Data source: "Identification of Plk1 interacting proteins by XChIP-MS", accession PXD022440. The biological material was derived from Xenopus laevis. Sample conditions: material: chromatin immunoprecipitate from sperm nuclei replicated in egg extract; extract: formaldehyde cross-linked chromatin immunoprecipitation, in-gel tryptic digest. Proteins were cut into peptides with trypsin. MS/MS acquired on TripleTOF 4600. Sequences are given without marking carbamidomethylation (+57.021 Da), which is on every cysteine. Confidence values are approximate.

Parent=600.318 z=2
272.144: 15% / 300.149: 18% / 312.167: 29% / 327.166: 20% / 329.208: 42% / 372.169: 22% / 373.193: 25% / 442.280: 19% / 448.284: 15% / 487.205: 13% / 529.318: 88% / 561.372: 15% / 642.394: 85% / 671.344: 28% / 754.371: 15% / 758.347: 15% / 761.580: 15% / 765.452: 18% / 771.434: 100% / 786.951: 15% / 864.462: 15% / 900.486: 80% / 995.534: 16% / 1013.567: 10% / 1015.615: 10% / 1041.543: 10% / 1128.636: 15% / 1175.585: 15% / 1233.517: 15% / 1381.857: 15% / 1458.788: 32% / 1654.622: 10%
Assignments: 442.280 [y4]; 529.318 [y5 +S]; 642.394 [y6 +L]; 771.434 [y7 +E]; 900.486 [y8 +E]; 1013.567 [y9 +L]; 758.347 [b7]; 312.167 [y3-NH3]; 995.534 [y9-H2O]; 487.205 [internal DLEE]
Assignment: ADLEELSLGPR
Assignment confidence: firm, 99%
Elemental formula: C51H86N14O19 | Theoretical neutral mass: 1198.6194 Da | Explained intensity: 53% | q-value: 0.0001 | Residues whose order the peaks leave open: A1-D2, L8-R11